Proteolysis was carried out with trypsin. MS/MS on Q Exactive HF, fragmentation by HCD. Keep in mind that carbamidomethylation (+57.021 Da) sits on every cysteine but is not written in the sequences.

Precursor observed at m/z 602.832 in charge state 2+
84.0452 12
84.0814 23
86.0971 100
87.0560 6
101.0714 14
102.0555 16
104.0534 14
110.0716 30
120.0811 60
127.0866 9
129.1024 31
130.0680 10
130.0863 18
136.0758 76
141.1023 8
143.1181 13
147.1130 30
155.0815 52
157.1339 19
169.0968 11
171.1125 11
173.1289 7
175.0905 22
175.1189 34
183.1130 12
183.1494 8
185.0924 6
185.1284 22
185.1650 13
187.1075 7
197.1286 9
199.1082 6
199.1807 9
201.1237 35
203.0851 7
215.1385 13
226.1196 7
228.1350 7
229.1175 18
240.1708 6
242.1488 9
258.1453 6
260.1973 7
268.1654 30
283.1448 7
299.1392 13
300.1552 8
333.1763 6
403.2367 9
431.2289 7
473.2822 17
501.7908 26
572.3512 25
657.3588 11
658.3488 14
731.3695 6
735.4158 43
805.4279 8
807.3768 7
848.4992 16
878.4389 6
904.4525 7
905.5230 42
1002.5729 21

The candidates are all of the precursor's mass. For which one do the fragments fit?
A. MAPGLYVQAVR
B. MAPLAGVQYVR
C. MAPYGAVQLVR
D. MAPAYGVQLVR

MAPGLYVQAVR, labeled A. In terms of matched b and y ions, the counts are 9 for A, 5 for B, 5 for C and 5 for D.

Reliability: secure, 99%
Explained peaks: 84.0452 imm. Q-17, 86.0971 imm. L/I, 101.0714 imm. Q, 104.0534 imm. M, 136.0758 imm. Y, 175.0905 a2, 175.1189 y1, 203.0851 b2, 226.1196 internal APG, 268.1654 internal PGL, 431.2289 internal PGLY, 473.2822 y4, 501.7908 y9^2+, 572.3512 y5, 735.4158 y6, 848.4992 y7, 905.5230 y8, 1002.5729 y9